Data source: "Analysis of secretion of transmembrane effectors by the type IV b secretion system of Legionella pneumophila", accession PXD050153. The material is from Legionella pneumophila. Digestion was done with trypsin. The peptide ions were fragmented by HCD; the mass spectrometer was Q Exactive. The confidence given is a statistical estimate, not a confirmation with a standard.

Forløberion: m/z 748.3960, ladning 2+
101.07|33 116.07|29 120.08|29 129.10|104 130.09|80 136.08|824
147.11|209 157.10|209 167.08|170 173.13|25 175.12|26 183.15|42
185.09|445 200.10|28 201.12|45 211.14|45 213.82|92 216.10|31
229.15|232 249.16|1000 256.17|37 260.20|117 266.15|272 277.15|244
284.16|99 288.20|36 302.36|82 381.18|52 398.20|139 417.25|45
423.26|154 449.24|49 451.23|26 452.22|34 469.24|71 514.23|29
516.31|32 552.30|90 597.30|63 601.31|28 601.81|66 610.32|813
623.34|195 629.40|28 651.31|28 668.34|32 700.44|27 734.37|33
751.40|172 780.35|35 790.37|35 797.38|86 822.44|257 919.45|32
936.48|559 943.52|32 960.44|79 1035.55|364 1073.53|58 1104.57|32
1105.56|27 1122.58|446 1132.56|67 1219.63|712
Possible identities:
* YLPSVNAQAEYLK (almost certain, 99%)
PTMs: none | Monoisotopic mass: 1494.7718 Da | Precursor mass error: +3.7 ppm | Cleavages seen: 11 of 12 | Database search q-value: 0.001 | Organism: Legionella pneumophila | Order not shown by the fragments: Y1-L2
Marked peaks: a2 (249.16); imm(Y) (136.08); y11++ (610.32); y11 (1219.63); y8 (936.48); y10 (1122.58); internal-PS (185.09); y9 (1035.55); internal-PSV-H2O (266.15); y7 (822.44); b2 (277.15); internal-PS-CO (157.10); y1 (147.11); y5 (623.34); y6 (751.40); internal-PS-H2O (167.08); y3 (423.26); internal-PSVN (398.20); y2 (260.20); y1-H2O (129.10); internal-PSV (284.16); y4 (552.30); y1-NH3 (130.09); internal-PSVNA (469.24); y11-NH3++ (601.81); internal-PSVNAQ (597.30); b10 (1073.53); internal-LP (211.14); internal-LP-CO (183.15); imm(Q) (101.07); y6-NH3 (734.37); y10-H2O (1104.57); y8-NH3 (919.45); y11-H2O++ (601.31); internal-AQ (200.10); y10-NH3 (1105.56)